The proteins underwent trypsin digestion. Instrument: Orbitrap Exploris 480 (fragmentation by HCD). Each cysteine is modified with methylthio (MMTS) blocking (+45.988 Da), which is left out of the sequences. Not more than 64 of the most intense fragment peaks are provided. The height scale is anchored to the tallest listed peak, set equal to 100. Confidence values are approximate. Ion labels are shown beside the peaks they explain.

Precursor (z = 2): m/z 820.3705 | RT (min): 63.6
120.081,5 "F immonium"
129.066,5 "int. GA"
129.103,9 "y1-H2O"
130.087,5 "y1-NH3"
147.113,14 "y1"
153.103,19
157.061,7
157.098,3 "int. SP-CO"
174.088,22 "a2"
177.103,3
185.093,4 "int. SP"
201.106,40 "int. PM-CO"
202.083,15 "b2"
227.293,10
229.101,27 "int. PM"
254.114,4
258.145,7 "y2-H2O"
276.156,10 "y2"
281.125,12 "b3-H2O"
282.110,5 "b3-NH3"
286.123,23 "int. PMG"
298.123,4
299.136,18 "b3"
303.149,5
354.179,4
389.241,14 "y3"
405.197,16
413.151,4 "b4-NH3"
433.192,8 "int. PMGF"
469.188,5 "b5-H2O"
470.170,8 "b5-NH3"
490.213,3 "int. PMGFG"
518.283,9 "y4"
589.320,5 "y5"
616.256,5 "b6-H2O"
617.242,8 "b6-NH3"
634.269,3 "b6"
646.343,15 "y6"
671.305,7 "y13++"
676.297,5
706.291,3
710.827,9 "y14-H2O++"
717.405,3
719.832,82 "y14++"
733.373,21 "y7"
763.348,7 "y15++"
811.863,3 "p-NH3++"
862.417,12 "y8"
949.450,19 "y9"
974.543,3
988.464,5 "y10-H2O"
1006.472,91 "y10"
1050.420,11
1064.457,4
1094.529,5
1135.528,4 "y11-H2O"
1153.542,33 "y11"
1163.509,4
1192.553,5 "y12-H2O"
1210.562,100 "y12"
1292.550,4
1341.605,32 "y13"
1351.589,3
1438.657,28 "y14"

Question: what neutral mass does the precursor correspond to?
In daltons, 1638.726, from (m/z − 1.00728) × 2.

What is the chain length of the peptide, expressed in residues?
Peptide length = 16 residues.

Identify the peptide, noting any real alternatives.
1. NSPMGFGSESGAELEK, 99%

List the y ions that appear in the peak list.
y1, y2, y3, y4, y5, y6, y7, y8, y9, y10, y11, y12, y13, y14 and y15.